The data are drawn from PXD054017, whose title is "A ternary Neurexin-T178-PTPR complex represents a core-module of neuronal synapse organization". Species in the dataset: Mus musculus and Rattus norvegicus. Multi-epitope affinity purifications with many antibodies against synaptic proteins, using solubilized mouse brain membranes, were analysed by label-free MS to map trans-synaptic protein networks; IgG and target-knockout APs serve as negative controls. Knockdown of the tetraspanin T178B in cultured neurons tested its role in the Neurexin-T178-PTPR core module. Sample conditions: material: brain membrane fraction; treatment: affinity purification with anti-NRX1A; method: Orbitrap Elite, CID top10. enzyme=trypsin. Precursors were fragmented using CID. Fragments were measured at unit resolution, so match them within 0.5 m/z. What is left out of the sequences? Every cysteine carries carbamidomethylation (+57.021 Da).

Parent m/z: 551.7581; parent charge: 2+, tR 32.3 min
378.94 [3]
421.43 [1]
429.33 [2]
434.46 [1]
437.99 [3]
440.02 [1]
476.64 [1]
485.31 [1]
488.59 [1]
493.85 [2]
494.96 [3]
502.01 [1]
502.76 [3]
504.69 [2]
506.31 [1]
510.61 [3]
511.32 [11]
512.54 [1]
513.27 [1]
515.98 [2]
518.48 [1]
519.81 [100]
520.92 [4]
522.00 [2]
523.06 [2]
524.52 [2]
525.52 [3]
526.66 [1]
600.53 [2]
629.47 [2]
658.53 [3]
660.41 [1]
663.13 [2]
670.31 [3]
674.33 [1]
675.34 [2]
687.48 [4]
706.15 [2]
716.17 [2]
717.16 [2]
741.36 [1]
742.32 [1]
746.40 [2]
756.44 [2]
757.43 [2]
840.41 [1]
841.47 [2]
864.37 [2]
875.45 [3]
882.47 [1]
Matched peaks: 378.94 y3+, 670.31 y6+, 519.81 b4+, 520.92 b4+ iso1
Leading candidate: RM(ox)ESGFGFR (prob. 0.70)